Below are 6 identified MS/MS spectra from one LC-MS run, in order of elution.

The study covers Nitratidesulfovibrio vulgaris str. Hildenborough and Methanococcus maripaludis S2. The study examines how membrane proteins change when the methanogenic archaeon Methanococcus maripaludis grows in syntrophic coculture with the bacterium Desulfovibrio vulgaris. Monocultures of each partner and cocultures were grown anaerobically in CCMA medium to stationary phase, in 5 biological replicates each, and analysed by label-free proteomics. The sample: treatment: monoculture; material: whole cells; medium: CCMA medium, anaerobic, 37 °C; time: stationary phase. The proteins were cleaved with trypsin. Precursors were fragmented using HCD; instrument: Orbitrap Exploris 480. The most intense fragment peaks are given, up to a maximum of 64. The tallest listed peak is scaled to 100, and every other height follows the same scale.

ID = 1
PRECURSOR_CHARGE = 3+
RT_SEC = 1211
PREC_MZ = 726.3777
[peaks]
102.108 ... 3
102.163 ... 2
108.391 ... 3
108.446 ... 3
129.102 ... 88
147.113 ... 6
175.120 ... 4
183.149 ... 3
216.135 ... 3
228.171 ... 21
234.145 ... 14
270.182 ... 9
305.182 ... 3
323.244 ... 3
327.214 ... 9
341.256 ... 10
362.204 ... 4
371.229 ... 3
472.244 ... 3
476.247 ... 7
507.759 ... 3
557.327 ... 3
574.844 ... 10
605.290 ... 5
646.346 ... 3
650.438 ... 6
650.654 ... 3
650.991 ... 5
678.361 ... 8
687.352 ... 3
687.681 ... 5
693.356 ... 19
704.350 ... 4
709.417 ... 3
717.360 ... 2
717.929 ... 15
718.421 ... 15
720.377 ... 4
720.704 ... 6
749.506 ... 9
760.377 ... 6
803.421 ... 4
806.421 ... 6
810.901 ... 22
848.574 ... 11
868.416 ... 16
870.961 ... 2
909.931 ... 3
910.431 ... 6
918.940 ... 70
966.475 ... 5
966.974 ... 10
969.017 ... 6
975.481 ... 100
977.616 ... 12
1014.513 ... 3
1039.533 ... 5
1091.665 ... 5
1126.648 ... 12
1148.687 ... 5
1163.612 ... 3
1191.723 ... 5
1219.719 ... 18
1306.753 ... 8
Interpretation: VKITDTSFRDAHQSLMATR (99%)
Bonds covered: 11 of 18
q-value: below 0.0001
Organism: Methanococcus maripaludis
Neutral mass: 2176.111 Da
Interpreted peaks: y1+ 175.120, b2+ 228.171, b3-H2O+ 323.244, b3+ 341.256, y8++ 472.244, y9++ 507.759, b5+ 557.327, y17+++ 650.654, y17+++ isotope 650.991, y6+ 678.361, y18+++ 693.356, p-H2O+++ 720.377, p-NH3+++ 720.704, y13++ 760.377, y7+ 806.421, y14++ 810.901, y15++ 868.416, y16-H2O++ 909.931, y16-NH3++ 910.431, y16++ 918.940, y17-H2O++ 966.475, y17-NH3++ 966.974, y17++ 975.481, y9+ 1014.513, y18++ 1039.533, b10+ 1163.612
Probably mixed in: AVRPLIVVENGASK [z=2] - y1+ 147.113, y2+ 234.145, y3+ 305.182, b3+ 327.214, y4+ 362.204, y5+ 476.247, y6+ 605.290, b6+ 650.438, b7+ 749.506, b8+ 848.574, b9+ 977.616, b10+ 1091.665, y11+ 1126.648, b11+ 1148.687, b12+ 1219.719, b13+ 1306.753

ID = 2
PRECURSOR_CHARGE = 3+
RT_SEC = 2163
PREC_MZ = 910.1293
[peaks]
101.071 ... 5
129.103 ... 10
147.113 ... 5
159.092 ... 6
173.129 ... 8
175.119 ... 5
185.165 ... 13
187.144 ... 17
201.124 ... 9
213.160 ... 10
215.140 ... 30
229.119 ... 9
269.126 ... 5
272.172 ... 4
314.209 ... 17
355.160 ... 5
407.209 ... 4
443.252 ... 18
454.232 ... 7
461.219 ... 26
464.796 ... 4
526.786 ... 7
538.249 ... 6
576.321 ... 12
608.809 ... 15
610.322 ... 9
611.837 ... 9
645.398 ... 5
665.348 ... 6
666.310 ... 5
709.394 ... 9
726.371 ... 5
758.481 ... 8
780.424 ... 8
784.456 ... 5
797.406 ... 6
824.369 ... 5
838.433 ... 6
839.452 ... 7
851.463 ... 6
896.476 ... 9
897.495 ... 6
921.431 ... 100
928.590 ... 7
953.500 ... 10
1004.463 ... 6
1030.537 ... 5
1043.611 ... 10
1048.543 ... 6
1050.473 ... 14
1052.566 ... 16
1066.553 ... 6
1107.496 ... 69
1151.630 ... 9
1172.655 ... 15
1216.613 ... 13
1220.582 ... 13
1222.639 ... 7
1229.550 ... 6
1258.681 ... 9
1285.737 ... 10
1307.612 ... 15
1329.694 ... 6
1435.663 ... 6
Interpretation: TLVEPGEAVGVVAAQSIGEPGTQMTMR (99%)
Bonds covered: 19 of 26
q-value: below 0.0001
Organism: Methanococcus maripaludis
Neutral mass: 2727.366 Da
Interpreted peaks: Imm-Q 101.071, int(SI-CO) 173.129, y1+ 175.119, a2+ 187.144, int(SI) 201.124, b2+ 215.140, int(VE) 229.119, b3+ 314.209, int(PGEA) 355.160, y3+ 407.209, b4+ 443.252, int(PGEAV) 454.232, y8++ 461.219, y4+ 538.249, y5+ 666.310, b7+ 726.371, b8+ 797.406, b9+ 896.476, y8+ 921.431, b10+ 953.500, y9+ 1050.473, b11+ 1052.566, y10+ 1107.496, b12+ 1151.630, y11+ 1220.582, y12+ 1307.612, y13+ 1435.663
Probably mixed in: IVSENKITESDILIEDGIIQKIEK [z=3] - y1+ 147.113, b2+ 213.160, y5+ 645.398, y6+ 758.481, b7+ 784.456, y8+ 928.590, y9+ 1043.611, y10+ 1172.655, b11+ 1216.613, y11+ 1285.737, b12+ 1329.694

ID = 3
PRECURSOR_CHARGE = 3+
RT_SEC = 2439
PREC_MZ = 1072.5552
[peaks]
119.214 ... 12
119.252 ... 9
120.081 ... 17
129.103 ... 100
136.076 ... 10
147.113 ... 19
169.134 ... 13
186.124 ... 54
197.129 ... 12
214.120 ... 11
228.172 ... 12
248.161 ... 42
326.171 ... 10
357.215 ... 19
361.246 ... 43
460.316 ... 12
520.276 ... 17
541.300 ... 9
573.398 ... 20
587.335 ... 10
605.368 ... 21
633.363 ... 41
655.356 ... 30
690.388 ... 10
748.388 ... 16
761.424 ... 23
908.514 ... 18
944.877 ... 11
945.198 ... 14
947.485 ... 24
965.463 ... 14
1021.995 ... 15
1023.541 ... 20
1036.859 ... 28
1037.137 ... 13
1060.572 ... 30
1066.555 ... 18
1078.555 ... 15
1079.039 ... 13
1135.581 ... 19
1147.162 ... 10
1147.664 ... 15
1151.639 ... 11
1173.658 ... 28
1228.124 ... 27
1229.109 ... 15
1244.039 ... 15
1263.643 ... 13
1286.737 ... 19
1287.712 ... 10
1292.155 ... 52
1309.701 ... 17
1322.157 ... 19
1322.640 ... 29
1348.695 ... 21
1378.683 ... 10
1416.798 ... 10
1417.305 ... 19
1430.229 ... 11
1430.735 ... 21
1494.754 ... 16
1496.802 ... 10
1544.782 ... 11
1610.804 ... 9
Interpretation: KVEYLGAGEILLTSMDADGTKDGYDLVLTK (99%)
Bonds covered: 21 of 29
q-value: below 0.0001
Organism: Methanococcus maripaludis
Neutral mass: 3214.644 Da
Interpreted peaks: y1-H2O+ 129.103, Imm-Y 136.076, y1+ 147.113, b2+ 228.172, y2+ 248.161, b3+ 357.215, y3+ 361.246, y4+ 460.316, b4+ 520.276, y5+ 573.398, b11++ 587.335, a5+ 605.368, b5+ 633.363, y12++ 655.356, b6+ 690.388, y14++ 748.388, b7+ 761.424, y8+ 908.514, b9+ 947.485, y18++ 965.463, y19++ 1021.995, y9+ 1023.541, b10+ 1060.572, p-H2O+++ 1066.555, y20++ 1078.555, y10+ 1151.639, b11+ 1173.658, y23++ 1228.124, y24++ 1263.643, b12+ 1286.737, y25++ 1292.155, y12+ 1309.701, y26++ 1348.695, b26++ 1378.683, y27++ 1430.229, y27++ isotope 1430.735, y28++ 1494.754, y15+ 1610.804

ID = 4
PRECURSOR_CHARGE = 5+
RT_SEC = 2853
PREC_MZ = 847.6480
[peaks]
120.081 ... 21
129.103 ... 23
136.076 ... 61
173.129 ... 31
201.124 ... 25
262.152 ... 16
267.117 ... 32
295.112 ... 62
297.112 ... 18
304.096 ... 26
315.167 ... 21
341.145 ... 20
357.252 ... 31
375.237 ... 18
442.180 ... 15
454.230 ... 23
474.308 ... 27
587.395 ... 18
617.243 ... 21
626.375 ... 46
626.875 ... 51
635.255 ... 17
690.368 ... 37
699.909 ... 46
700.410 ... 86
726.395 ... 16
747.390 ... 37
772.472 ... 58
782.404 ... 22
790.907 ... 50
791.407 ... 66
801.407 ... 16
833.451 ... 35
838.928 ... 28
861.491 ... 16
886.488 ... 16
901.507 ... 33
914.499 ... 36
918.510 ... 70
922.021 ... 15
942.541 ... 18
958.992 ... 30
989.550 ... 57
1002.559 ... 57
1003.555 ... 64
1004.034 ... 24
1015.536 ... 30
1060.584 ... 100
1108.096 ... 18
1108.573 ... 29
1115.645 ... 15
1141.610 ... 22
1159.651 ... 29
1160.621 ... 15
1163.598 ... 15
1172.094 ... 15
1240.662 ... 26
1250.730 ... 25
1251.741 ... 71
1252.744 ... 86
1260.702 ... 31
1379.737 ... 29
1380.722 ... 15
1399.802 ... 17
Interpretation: GKEGTVTQIPILTMPDDDITHPIPDLTGYITEGQIVLSR (90%)
Bonds covered: 11 of 38
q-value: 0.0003
Organism: Methanococcus maripaludis
Neutral mass: 4233.204 Da
Interpreted peaks: Imm-Y 136.076, y2+ 262.152, b3+ 315.167, y3+ 375.237, y4+ 474.308, y5+ 587.395, b14-H2O++ 726.395, y7+ 772.472, b8+ 801.407, y8+ 901.507, b9+ 914.499, y9+ 1002.559, y9+ isotope 1003.555, y10+ 1115.645, b22-NH3++ 1172.094, y11-H2O+ 1260.702
Probably mixed in: DMGMTVAAGMAIQVTAK [z=2] - b3+ 304.096, b6+ 635.255, y8+ 861.491, y9+ 918.510, y10+ 989.550, y11+ 1060.584, y12+ 1159.651

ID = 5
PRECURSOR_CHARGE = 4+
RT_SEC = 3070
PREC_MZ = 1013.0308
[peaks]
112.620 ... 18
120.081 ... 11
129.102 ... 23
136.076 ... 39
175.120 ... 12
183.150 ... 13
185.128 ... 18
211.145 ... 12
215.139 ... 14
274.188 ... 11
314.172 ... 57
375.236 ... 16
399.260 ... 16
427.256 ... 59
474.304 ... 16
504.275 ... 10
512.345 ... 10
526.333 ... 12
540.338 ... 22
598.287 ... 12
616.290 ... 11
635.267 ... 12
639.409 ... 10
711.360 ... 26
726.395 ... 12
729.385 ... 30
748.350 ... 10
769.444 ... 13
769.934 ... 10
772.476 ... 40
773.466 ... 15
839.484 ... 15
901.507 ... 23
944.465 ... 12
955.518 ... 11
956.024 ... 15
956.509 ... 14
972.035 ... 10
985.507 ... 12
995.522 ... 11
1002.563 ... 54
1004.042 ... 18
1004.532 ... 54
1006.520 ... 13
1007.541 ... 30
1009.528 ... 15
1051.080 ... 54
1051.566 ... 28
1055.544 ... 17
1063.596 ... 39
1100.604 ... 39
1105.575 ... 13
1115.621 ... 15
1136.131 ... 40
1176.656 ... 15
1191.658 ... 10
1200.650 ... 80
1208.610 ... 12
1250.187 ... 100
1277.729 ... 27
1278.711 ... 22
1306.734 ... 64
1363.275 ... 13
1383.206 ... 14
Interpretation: EGTVTQIPILTMPDDDITHPIPDLTGYITEGQIVLSR (90%)
Bonds covered: 12 of 36
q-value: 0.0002
Organism: Methanococcus maripaludis
Neutral mass: 4048.094 Da
Interpreted peaks: Imm-Y 136.076, y1+ 175.120, y3+ 375.236, y4+ 474.304, b6-H2O+ 598.287, b6+ 616.290, b7-H2O+ 711.360, b7+ 729.385, y7+ 772.476, y8+ 901.507, y9+ 1002.563, y20++ 1105.575, y10+ 1115.621, y11+ 1278.711, y25++ 1383.206
Probably mixed in: LAEIIVEAVSAVVDDEGKVDKDLIKIEK [z=3] - b2+ 185.128, b3+ 314.172, b4+ 427.256, b5+ 540.338, b6+ 639.409, b8+ 839.484

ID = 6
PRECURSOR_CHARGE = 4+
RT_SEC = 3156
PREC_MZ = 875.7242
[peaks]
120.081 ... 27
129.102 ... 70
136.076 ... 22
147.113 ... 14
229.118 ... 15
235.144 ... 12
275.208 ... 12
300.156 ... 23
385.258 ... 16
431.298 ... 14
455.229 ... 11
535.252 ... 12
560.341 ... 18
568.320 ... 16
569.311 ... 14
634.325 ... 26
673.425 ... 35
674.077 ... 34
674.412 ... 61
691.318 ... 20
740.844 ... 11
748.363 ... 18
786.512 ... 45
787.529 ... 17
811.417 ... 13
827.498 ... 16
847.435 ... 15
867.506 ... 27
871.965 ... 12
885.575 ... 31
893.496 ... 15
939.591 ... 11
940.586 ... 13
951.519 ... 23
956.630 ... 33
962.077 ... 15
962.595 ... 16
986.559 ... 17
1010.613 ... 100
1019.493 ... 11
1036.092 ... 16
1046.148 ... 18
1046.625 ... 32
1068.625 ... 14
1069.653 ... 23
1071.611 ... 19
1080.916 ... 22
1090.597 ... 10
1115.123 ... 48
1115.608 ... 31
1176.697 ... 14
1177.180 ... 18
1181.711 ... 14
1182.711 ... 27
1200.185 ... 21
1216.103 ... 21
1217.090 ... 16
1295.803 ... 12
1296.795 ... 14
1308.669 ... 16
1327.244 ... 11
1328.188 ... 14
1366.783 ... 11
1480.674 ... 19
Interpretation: YGKDAVNVGDEGGFAPPVKTIDEALAVLLEGVKK (99%)
Bonds covered: 17 of 33
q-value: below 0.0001
Organism: Methanococcus maripaludis
Neutral mass: 3498.868 Da
Interpreted peaks: Imm-F 120.081, y1-H2O+ 129.102, Imm-Y 136.076, y1+ 147.113, int(ID) 229.118, y2+ 275.208, int(LEG) 300.156, y4+ 431.298, b5+ 535.252, y5+ 560.341, b6+ 634.325, y6+ 673.425, y19+++ 674.077, y19+++ isotope 674.412, b15++ 740.844, b7+ 748.363, y7+ 786.512, b8+ 847.435, y8+ 885.575, y9-NH3+ 939.591, y9+ 956.630, y18++ 962.077, y19++ 1010.613, b10+ 1019.493, y23++ 1176.697, b24++ 1216.103, y26++ 1327.244, y13-H2O+ 1366.783, b15+ 1480.674